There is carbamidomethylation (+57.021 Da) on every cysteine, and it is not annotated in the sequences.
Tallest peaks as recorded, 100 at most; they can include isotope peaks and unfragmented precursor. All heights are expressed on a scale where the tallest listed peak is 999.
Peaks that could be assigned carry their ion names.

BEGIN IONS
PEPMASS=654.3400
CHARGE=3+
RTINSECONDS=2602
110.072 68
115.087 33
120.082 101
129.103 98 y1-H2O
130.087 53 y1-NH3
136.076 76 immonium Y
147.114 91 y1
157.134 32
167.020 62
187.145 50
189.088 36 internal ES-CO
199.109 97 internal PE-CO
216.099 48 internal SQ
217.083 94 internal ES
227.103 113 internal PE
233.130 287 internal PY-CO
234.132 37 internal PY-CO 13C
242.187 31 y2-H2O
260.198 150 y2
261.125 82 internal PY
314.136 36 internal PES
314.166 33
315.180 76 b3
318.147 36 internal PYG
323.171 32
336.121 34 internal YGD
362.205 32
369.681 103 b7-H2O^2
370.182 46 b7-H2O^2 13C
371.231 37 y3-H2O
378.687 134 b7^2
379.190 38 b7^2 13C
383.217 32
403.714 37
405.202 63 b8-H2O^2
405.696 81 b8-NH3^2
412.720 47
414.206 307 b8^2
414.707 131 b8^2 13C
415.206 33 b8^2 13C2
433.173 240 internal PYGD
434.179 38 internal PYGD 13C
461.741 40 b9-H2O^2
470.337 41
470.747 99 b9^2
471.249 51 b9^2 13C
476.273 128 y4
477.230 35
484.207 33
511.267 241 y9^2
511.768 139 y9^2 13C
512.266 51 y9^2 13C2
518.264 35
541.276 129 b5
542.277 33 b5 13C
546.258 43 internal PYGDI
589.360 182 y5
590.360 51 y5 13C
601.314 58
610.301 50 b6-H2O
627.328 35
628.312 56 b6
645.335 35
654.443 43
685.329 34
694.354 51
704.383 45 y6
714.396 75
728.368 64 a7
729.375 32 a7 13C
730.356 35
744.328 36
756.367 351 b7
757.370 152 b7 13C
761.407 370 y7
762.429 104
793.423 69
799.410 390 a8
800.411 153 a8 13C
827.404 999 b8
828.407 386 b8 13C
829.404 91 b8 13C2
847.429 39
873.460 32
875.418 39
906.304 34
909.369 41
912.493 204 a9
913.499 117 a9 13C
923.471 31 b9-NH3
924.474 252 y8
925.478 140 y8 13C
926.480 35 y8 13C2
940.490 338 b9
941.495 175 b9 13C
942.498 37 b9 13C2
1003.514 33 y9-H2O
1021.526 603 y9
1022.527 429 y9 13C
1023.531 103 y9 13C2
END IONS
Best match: ASRPESQALPYGDISELK [confident, 99%]
Modifications: none | Formula: C85H137N23O30 | Mass error: +4.1 ppm | Intensity explained: 87% | Source protein: N-acetylgalactosaminyltransferase 7 (GALNT7, Q86SF2) | Organism: Homo sapiens | Observed mass: 1959.998 Da

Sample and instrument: The material is from Homo sapiens. Acquired with HCD fragmentation.